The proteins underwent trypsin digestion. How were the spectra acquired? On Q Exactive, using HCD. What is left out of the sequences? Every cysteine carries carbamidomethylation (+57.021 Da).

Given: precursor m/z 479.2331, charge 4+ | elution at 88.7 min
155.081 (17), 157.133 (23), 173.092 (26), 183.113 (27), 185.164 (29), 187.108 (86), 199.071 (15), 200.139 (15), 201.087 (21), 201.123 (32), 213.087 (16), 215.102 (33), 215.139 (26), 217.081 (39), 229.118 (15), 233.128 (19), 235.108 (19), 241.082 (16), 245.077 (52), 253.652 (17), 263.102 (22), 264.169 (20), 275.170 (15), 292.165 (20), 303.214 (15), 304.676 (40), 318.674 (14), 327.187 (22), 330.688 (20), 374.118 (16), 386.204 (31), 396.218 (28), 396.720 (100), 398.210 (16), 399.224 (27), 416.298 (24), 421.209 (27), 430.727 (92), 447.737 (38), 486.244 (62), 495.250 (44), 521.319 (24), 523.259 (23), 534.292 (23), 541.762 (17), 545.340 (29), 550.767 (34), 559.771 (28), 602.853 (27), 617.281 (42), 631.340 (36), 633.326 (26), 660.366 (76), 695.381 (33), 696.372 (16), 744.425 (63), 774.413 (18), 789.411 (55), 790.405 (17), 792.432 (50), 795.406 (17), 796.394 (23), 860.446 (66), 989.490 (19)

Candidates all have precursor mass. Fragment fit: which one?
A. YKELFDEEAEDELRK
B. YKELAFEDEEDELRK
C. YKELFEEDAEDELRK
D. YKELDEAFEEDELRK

YKELFDEEAEDELRK, listed as A. b and y ions that find a matching peak: 16 for A, 9 for B, 12 for C and 9 for D.

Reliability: firm, 99%
Annotated peaks:
| m/z | ion |
|---|---|
| 200.14 | y3-NH3++ |
| 264.17 | a2 |
| 292.17 | b2 |
| 303.21 | y2 |
| 330.69 | y5++ |
| 374.12 | DEE internal |
| 386.20 | y6-H2O++ |
| 416.30 | y3 |
| 421.21 | b3 |
| 430.73 | y7++ |
| 486.24 | y8-H2O++ |
| 495.25 | y8++ |
| 534.29 | b4 |
| 545.34 | y4 |
| 550.77 | y9-H2O++ |
| 559.77 | y9++ |
| 617.28 | y10++ |
| 660.37 | y5 |
| 789.41 | y6 |
| 796.39 | b6 |
| 860.45 | y7 |
| 989.49 | y8 |